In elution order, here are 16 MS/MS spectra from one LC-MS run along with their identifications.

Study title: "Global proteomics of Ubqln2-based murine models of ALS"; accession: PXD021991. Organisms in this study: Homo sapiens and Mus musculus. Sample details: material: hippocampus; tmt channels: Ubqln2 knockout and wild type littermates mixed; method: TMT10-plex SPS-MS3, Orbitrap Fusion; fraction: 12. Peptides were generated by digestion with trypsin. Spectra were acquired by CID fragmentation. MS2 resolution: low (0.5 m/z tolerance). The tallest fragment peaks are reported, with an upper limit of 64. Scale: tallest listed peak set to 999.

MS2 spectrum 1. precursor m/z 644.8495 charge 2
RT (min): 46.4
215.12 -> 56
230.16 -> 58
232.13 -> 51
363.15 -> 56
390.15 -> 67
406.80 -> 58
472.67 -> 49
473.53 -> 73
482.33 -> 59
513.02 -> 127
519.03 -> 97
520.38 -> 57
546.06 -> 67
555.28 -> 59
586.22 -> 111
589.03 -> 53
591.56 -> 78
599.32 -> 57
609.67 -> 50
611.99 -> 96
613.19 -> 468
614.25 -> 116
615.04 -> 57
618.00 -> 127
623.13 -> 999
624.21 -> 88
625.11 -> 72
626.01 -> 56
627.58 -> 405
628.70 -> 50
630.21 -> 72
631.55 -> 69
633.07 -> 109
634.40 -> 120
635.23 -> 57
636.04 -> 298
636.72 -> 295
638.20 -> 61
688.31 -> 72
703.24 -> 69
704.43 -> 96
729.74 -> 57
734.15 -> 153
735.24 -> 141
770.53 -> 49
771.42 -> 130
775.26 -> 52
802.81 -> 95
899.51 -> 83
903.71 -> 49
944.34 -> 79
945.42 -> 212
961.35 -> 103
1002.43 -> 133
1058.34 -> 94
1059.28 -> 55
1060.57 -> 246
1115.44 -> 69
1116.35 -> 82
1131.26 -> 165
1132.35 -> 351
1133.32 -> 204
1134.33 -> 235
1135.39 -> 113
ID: (tmt)-C(cam)ENTPLIGR - very likely
Chemical formula: C51[13C]4H94N15[15N]O17S
Order not shown by the fragments: P5-L6, G8-R9
Peak labels: 734.15 [b4]; 633.07 [b3]; 519.03 [b2]; 899.51 [y8]; 944.34 [b6]; 390.15 [b1]; 638.20 [y6-H2O]; 555.28 [y5]; 232.13 [y2]

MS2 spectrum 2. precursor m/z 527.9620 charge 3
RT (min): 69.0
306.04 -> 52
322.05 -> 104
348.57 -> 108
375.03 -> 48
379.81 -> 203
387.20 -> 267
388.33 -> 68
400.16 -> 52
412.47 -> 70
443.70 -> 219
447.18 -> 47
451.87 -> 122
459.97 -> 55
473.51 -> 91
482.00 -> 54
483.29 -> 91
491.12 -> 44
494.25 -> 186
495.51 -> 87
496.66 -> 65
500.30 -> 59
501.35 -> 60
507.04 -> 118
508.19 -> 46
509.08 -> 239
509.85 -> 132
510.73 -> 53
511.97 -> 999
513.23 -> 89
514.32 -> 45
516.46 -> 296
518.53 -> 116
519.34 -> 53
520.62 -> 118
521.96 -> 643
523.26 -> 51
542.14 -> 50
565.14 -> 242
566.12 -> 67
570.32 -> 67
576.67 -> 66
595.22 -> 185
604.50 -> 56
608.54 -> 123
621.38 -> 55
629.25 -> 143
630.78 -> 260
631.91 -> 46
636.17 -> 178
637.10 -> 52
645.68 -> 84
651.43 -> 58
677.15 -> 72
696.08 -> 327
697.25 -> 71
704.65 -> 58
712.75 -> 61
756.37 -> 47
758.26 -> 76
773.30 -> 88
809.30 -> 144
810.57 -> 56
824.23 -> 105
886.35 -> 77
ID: (tmt)-HLDTLHNFVTR - near certain
Chemical formula: C68[13C]4H113N20[15N]O19
Order not shown by the fragments: H1-D3, N7-F8, V9-R11
Peak labels: 696.08 [b4 or b10-NH3++]; 387.20 [y6++]; 443.70 [y7++]; 494.25 [y8++]; 595.22 [b3]; 636.17 [y5]; 809.30 [b5]; 348.57 [b4++]; 473.51 [b6++]; 773.30 [y6]; 886.35 [y7]; 637.10 [y5 M+1]; 375.03 [y3]

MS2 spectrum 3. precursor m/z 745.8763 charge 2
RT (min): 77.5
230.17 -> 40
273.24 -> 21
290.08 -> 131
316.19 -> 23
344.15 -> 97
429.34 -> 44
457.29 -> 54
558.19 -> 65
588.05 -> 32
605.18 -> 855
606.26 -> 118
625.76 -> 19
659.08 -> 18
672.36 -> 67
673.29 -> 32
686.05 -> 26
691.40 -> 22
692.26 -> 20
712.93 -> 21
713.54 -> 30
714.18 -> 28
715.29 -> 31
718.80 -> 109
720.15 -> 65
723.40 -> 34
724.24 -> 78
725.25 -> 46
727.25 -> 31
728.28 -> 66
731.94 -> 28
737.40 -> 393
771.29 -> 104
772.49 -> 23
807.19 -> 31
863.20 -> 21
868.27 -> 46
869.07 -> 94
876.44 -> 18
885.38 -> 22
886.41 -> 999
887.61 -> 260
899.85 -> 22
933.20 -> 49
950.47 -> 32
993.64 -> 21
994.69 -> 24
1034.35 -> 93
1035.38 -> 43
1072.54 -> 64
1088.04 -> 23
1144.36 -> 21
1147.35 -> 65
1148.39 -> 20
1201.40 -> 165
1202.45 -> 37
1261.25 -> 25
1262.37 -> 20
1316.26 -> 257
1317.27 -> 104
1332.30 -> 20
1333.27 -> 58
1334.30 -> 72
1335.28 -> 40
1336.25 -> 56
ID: (tmt)-NLTNVDWEDR - near certain
Chemical formula: C61[13C]4H100N17[15N]O22
Order not shown by the fragments: none
Peak labels: 886.41 [b6]; 605.18 [y4]; 887.61 [b6 M+1]; 1316.26 [b9]; 1201.40 [b8]; 290.08 [y2]; 606.26 [y4 M+1]; 771.29 [b5]; 1317.27 [b9 M+1]; 344.15 [b1]; 1034.35 [y8]; 672.36 [b4]; 720.15 [y5]; 558.19 [b3]; 1147.35 [y9]; 1072.54 [b7]; 457.29 [b2]; 933.20 [y7]; 868.27 [b6-H2O]; 429.34 [a2]; 1035.38 [y8 M+1]; 1202.45 [b8 M+1]; 673.29 [b4 M+1]; 772.49 [b5 M+1]; 316.19 [a1]; 1148.39 [y9 M+1]

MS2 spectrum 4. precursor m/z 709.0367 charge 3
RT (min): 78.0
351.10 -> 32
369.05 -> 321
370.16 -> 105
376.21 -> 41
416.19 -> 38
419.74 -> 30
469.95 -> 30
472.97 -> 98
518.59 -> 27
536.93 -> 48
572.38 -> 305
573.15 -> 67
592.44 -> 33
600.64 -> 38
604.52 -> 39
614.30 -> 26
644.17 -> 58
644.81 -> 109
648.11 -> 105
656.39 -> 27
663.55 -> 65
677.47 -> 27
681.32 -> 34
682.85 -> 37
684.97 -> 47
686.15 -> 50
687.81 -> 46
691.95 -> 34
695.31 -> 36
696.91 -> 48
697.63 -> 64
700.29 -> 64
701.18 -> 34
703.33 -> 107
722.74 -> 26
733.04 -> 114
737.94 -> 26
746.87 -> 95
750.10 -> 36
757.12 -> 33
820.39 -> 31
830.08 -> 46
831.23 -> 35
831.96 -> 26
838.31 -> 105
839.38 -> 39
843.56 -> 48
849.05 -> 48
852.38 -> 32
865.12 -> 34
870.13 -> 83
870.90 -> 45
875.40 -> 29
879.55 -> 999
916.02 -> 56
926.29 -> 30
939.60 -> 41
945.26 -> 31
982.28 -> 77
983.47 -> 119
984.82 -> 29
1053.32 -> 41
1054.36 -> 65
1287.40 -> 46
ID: (tmt)-M(ox)AQALALQAGSPEDGAPPR - very likely
Chemical formula: C87[13C]4H150N25[15N]O30S
Order not shown by the fragments: M1-A6, G10-S11, P12-A16, P17-R19
Peak labels: 369.05 [y3]; 572.38 [b9++]; 644.81 [b11++]; 703.33 [precursor-H2O+++]; 648.11 [y13++]; 370.16 [y3 M+1]; 838.31 [y8]; 472.97 [b7++]; 870.13 [b16-H2O++]; 982.28 [y10]; 1053.32 [y11]; 351.10 [y3-H2O]

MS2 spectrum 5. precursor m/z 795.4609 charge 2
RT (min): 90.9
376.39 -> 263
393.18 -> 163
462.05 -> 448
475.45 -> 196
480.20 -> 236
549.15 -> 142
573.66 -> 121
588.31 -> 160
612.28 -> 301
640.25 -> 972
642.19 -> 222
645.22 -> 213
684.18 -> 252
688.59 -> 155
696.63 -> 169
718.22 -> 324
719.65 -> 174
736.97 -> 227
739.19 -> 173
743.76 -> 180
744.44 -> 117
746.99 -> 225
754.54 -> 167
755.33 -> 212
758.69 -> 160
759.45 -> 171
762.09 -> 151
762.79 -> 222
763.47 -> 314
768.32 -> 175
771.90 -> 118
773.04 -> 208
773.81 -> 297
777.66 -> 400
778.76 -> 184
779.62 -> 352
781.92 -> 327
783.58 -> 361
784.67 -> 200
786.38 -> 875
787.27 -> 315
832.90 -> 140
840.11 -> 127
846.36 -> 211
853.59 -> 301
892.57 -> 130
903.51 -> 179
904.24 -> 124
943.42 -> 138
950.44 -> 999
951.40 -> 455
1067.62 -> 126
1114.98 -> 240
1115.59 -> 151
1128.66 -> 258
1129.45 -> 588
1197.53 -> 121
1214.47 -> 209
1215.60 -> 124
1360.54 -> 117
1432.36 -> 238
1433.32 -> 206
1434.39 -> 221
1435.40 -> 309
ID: (tmt)-YSC(cam)PPPALVK(tmt) - near certain
Chemical formula: C68[13C]8H122N14[15N]2O18S
Order not shown by the fragments: P5-A7
Peak labels: 950.44 [y7]; 640.25 [b3]; 786.38 [precursor-H2O++]; 951.40 [y7 M+1]; 853.59 [y6]; 612.28 [a3]; 376.39 [y1]; 480.20 [b2]; 1214.47 [b9]; 475.45 [y2]; 393.18 [b1]; 588.31 [y3]; 1115.59 [b8]; 1215.60 [b9 M+1]; 1197.53 [y9]

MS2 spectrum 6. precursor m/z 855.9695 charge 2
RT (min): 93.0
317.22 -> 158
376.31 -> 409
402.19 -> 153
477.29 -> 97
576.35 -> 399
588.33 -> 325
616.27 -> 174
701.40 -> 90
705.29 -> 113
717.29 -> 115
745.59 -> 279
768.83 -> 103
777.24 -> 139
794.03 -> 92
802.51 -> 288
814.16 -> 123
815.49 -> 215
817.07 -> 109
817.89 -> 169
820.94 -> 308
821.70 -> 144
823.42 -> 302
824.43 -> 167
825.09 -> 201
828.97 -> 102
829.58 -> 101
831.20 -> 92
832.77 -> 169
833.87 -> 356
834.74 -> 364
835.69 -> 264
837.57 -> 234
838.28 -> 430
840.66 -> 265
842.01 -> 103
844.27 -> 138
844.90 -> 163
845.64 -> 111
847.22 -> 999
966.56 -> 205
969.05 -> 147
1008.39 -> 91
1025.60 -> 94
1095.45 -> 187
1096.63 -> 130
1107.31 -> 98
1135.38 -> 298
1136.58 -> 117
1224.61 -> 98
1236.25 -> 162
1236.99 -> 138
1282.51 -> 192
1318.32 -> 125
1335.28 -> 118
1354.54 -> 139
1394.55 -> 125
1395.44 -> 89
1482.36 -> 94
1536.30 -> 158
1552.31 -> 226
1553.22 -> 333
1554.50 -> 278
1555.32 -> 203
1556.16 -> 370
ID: (tmt)-SLGEENFETVK(tmt) - near certain
Chemical formula: C70[13C]8H125N15[15N]2O25
Order not shown by the fragments: L2-G3, N6-F7, T9-V10
Peak labels: 847.22 [precursor-H2O++]; 376.31 [y1]; 576.35 [y3]; 588.33 [a4]; 1135.38 [b8]; 966.56 [y6]; 1095.45 [y7]; 616.27 [b4]; 317.22 [b1]; 402.19 [a2]; 1096.63 [y7 M+1]; 1394.55 [y10]; 1136.58 [b8 M+1]; 705.29 [y4]; 1224.61 [y8]; 1395.44 [y10 M+1]

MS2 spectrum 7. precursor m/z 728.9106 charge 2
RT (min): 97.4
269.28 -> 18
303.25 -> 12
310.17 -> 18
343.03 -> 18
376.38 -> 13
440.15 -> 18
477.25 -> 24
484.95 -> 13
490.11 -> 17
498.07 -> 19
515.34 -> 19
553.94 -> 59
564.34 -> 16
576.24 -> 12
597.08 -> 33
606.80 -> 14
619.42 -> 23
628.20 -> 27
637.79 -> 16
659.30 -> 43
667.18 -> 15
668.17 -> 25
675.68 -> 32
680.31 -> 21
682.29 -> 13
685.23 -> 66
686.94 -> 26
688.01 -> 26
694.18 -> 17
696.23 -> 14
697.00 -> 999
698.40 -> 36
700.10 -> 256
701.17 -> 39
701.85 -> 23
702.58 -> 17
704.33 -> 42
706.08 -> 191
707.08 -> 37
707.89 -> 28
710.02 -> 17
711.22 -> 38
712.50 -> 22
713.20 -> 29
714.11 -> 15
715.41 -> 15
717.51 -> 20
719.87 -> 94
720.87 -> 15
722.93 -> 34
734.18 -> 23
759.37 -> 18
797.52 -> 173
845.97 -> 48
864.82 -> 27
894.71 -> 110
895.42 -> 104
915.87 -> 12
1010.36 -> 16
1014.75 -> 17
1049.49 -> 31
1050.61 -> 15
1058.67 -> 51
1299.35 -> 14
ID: (tmt)-LFEDM(ox)VTK(tmt) - very likely
Chemical formula: C60[13C]8H111N11[15N]2O19S
Order not shown by the fragments: L1-E3, D4-V6, T7-K8
Peak labels: 719.87 [precursor-H2O++]; 477.25 [y2]; 619.42 [b3]

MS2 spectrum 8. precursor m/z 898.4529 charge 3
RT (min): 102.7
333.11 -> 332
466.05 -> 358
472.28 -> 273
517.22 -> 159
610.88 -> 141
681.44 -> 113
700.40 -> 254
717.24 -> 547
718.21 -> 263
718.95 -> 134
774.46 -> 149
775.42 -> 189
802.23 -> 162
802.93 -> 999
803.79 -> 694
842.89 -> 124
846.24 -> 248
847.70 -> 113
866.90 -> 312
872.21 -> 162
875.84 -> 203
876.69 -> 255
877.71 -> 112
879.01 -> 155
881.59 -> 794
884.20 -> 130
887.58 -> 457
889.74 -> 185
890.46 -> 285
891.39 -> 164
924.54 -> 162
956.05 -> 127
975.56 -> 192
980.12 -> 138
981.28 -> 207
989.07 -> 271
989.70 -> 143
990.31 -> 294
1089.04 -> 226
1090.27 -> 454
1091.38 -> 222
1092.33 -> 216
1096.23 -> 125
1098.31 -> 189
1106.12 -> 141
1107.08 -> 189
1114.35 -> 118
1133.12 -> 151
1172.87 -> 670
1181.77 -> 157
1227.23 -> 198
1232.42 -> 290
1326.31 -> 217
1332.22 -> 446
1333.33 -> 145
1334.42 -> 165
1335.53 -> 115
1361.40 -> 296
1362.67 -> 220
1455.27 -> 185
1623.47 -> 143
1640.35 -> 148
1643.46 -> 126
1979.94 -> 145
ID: (tmt)-STVSGLTSGSGGLGNVDEEPTSVTGR - very likely
Chemical formula: C107[13C]4H186N31[15N]O45
Order not shown by the fragments: S1-V3, S4-L6, T7-S8, G9-G12, L13-V16, P20-V23, T24-R26
Peak labels: 717.24 [y7]; 1090.27 [y10]; 333.11 [y3]; 866.90 [y18++]; 989.07 [b19++]; 718.21 [y7 M+1]; 846.24 [y8]; 1089.04 [y23++]; 1091.38 [y10 M+1]; 975.56 [y9]; 924.54 [b18++]; 802.23 [b16++]; 517.22 [b3]; 774.46 [b6]; 610.88 [b12++]; 980.12 [b19-H2O++]

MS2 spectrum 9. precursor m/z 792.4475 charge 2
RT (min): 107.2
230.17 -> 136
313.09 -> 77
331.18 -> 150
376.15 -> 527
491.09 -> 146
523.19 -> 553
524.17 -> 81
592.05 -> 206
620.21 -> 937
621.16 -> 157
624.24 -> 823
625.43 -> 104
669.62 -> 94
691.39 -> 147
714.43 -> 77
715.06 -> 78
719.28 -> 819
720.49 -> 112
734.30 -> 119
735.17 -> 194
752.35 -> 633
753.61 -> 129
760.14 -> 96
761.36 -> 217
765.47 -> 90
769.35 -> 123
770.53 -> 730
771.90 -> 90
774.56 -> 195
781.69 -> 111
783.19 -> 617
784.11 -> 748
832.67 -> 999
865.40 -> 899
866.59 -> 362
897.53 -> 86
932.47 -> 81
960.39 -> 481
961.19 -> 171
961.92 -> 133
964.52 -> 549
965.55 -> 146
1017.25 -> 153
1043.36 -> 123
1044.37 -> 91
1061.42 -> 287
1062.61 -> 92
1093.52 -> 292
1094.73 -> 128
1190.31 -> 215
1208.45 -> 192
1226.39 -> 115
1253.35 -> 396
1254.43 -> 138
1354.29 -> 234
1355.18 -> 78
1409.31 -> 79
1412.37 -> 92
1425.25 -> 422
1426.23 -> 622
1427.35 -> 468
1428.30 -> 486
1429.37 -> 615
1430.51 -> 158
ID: (tmt)-TC(cam)EVLQTFK(tmt) - near certain
Chemical formula: C65[13C]8H120N14[15N]2O20S
Order not shown by the fragments: none
Peak labels: 620.21 [b3]; 865.40 [y5]; 624.24 [y3]; 719.28 [b4]; 752.35 [y4]; 783.19 [precursor-H2O++]; 523.19 [y2]; 964.52 [y6]; 376.15 [y1]; 960.39 [b6]; 866.59 [y5 M+1]; 1093.52 [y7]; 1061.42 [b7]; 592.05 [a3]; 1208.45 [b8]; 961.19 [b6 M+1]; 621.16 [b3 M+1]; 331.18 [b1]; 965.55 [y6 M+1]; 491.09 [b2]; 1043.36 [b7-H2O]; 734.30 [y4-H2O]; 625.43 [y3 M+1]; 1062.61 [b7 M+1]; 524.17 [y2 M+1]

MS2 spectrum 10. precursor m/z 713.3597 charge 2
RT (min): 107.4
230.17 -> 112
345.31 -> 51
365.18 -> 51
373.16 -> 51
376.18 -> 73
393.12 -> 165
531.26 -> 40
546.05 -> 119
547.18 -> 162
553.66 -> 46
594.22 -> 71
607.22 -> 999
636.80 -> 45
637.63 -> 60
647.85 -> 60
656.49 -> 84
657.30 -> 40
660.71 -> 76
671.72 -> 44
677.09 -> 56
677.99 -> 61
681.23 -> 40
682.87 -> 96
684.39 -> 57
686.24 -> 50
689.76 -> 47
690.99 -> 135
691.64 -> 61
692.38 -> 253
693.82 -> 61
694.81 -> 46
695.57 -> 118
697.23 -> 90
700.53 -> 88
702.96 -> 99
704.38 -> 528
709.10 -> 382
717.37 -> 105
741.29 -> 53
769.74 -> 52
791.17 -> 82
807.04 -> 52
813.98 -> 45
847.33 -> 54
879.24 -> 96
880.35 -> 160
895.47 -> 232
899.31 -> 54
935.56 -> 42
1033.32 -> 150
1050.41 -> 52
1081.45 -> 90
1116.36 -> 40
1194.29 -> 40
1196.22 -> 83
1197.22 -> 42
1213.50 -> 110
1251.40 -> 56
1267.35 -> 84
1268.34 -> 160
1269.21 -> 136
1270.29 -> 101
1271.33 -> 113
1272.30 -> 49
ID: (tmt)-YSNDWWIGR - near certain
Chemical formula: C64[13C]4H93N16[15N]O17
Order not shown by the fragments: S2-N3, I7-G8
Peak labels: 704.38 [precursor-H2O++]; 709.10 [b4]; 692.38 [b4-NH3]; 895.47 [b5]; 393.12 [b1]; 1033.32 [y8]; 717.37 [y5]; 1081.45 [b6]; 594.22 [b3]; 1251.40 [b8]; 365.18 [a1]; 345.31 [y3]; 681.23 [a4]; 531.26 [y4]

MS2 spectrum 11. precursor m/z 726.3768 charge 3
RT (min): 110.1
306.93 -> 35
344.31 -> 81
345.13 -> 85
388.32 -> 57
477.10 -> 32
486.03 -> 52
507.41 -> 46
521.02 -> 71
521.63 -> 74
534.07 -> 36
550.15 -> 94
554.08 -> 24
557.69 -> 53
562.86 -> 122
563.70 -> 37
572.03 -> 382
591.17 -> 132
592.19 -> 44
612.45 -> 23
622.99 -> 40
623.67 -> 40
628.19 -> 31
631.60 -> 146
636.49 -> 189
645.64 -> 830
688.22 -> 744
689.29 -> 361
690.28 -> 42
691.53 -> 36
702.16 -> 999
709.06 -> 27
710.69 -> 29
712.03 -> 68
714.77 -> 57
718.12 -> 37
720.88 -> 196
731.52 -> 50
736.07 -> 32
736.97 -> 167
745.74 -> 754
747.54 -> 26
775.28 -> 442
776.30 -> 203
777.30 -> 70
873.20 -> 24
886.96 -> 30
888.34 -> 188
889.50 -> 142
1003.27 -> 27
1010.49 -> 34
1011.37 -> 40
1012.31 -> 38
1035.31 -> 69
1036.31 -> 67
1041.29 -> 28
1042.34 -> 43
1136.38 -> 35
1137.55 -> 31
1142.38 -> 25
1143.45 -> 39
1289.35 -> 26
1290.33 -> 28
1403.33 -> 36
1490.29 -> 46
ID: (tmt)-RPEFGGPATFLSPGGAC(cam)AR - near certain
Chemical formula: C93[13C]4H150N27[15N]O27S
Order not shown by the fragments: R1-A8, A16-R19
Peak labels: 702.16 [b11++]; 645.64 [b10++]; 745.74 [b12++]; 688.22 [y7]; 775.28 [y8]; 572.03 [b9++]; 689.29 [y7 M+1]; 776.30 [y8 M+1]; 636.49 [b10-H2O++]; 888.34 [y9]; 591.17 [y6]; 562.86 [b9-H2O++]; 345.13 [y7++]; 1035.31 [y10]; 592.19 [y6 M+1]; 534.07 [y5]; 1136.38 [y11]; 477.10 [y4]; 1137.55 [y11 M+1]

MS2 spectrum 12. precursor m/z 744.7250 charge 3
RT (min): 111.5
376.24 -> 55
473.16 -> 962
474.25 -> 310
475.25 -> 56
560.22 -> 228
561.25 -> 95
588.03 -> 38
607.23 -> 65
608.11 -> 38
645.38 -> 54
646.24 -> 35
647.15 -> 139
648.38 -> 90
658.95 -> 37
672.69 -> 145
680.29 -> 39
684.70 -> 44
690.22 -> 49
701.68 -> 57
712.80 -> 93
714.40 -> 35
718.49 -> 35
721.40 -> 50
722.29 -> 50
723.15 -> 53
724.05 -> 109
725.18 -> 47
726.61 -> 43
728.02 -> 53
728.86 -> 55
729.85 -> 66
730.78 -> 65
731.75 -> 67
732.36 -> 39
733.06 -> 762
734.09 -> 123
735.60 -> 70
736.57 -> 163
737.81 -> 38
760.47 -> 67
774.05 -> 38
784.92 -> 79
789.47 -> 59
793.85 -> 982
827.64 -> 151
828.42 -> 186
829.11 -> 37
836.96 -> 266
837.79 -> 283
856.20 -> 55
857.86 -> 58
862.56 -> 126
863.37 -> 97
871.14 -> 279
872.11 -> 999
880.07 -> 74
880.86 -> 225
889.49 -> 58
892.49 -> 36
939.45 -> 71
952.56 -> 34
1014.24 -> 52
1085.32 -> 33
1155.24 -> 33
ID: (tmt)-ASEAGPLNDAGMELSSPK(tmt) - near certain
Chemical formula: C89[13C]8H160N22[15N]2O33S
Order not shown by the fragments: A1-G5, P6-M12
Peak labels: 793.85 [b14++]; 473.16 [y2]; 474.25 [y2 M+1]; 836.96 [b15++]; 560.22 [y3]; 880.86 [b16++]; 736.57 [b13++ or y12-H2O++]; 672.69 [b12++]; 647.15 [y4]; 561.25 [y3 M+1]; 760.47 [y5]; 889.49 [y6]; 376.24 [y1]; 645.38 [b5]

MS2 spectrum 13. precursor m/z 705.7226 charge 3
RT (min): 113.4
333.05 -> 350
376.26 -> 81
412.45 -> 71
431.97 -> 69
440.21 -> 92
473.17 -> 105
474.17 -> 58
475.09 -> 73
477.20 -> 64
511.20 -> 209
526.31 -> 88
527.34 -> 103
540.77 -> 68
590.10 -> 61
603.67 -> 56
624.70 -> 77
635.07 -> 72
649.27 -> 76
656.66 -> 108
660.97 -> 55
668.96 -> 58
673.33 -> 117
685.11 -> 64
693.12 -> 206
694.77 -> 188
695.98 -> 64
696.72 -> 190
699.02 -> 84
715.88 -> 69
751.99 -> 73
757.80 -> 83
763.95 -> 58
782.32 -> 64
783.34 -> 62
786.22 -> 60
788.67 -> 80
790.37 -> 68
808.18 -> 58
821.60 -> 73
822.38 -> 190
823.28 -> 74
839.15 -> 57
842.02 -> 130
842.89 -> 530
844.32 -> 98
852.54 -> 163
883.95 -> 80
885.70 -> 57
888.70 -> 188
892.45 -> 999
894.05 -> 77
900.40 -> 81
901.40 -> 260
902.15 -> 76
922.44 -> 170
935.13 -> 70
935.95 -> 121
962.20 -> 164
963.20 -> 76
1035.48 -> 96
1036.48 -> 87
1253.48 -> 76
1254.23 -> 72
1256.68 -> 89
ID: (tmt)-LPQQQQQSFQQLVSAR - very likely
Chemical formula: C89[13C]4H152N27[15N]O28
Order not shown by the fragments: L1-P2, S8-Q10, Q11-L12, A15-R16
Peak labels: 892.45 [b13++]; 842.89 [b12++]; 333.05 [y3]; 962.20 [b15-H2O++]; 935.95 [b14++]; 673.33 [y6]; 527.34 [y5-H2O]; 1035.48 [y9]; 440.21 [b2]

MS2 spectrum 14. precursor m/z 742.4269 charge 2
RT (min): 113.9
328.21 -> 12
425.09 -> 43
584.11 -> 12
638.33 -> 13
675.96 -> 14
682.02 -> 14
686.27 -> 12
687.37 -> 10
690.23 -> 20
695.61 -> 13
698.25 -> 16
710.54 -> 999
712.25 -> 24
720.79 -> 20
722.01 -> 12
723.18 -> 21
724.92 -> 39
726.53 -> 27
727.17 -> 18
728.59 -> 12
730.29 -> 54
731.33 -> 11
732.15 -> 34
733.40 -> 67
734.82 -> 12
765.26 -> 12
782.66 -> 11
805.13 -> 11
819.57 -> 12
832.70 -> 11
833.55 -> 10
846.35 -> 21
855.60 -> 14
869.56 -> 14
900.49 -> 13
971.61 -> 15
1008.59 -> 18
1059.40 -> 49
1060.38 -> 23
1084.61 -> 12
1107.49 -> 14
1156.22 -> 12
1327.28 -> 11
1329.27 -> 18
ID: (tmt)-M(ox)VGTVIMMK(tmt) - very likely
Chemical formula: C59[13C]8H120N12[15N]2O16S3
Order not shown by the fragments: M1-I6, M7-K9
Peak labels: 846.35 [b6]

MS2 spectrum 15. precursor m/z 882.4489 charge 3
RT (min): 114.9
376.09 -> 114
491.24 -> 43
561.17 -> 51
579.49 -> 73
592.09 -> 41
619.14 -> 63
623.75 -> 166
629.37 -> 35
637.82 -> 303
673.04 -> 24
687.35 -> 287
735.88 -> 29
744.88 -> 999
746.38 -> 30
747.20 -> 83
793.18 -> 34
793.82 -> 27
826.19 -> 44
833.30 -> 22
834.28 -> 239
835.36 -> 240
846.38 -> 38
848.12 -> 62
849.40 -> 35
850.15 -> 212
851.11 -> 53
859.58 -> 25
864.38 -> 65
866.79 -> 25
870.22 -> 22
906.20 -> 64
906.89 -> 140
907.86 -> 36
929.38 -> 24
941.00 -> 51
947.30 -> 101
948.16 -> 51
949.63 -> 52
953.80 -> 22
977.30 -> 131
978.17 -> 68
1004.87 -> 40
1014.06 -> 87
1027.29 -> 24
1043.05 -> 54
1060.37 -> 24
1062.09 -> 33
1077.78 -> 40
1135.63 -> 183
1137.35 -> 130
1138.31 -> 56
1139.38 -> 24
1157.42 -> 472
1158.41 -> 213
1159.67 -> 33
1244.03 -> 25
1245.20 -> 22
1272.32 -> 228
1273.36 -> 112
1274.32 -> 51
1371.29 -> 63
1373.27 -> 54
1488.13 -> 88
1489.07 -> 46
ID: (tmt)-TTEWTEC(cam)HVDPLLSQQDK(tmt) - near certain
Chemical formula: C109[13C]8H183N27[15N]2O38S
Order not shown by the fragments: T1-E3, W4-T5, S14-Q15
Peak labels: 744.88 [b10++]; 1157.42 [y8]; 637.82 [b8++]; 687.35 [b9++]; 835.36 [y12++]; 834.28 [y5]; 1158.41 [y8 M+1]; 850.15 [b12++]; 1135.63 [b17++]; 906.89 [b13++]; 977.30 [b6]; 1137.35 [b7]; 376.09 [y1]; 947.30 [y6]; 1014.06 [b15++]; 747.20 [y4 or b4]; 978.17 [b6 M+1]; 619.14 [y3]; 848.12 [b5]; 1138.31 [b7 M+1]; 1043.05 [y15++]; 561.17 [b3]; 948.16 [y6 M+1]; 491.24 [y2]; 1077.78 [b16++]; 793.18 [b11++]; 1060.37 [y7]; 929.38 [y6-H2O]

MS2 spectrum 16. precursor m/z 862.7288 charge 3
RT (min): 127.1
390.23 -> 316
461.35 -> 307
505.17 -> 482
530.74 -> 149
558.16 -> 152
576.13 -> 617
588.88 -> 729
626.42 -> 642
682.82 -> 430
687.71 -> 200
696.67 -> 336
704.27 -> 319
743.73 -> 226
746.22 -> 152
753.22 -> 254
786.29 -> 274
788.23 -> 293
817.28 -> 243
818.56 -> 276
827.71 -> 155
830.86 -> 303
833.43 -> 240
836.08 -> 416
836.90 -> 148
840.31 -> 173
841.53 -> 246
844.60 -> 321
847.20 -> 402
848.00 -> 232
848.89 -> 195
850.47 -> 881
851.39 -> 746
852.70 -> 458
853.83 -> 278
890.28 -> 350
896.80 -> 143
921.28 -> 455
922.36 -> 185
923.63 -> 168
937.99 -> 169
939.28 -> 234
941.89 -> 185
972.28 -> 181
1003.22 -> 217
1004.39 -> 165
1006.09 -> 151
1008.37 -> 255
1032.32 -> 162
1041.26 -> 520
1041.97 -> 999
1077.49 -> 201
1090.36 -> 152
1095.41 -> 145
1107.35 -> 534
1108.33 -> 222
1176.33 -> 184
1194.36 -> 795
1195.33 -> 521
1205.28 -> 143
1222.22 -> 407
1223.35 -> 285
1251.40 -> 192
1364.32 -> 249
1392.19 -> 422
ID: (tmt)-NFDSDISSVGIDGC(cam)WQADSQR - near certain
Chemical formula: C105[13C]4H165N30[15N]O40S
Order not shown by the fragments: N1-I6, G13-C14, S19-R21
Peak labels: 1041.97 [b17++]; 1194.36 [b9]; 626.42 [b10++]; 576.13 [y5]; 1107.35 [y9]; 1195.33 [b9 M+1]; 505.17 [y4]; 921.28 [b6]; 682.82 [b11++]; 1222.22 [y10]; 890.28 [y7]; 696.67 [y12++]; 704.27 [y6]; 390.23 [y3]; 1223.35 [y10 M+1]; 1008.37 [b7]; 833.43 [y15++]; 1108.33 [y9 M+1]; 1077.49 [b8-H2O]; 687.71 [y12-H2O++]; 1251.40 [b10]; 922.36 [b6 M+1]; 941.89 [b15++]; 1032.32 [y8-H2O or b17-H2O++]; 746.22 [y13++]; 558.16 [y5-H2O]; 1006.09 [b16++]; 1095.41 [b8]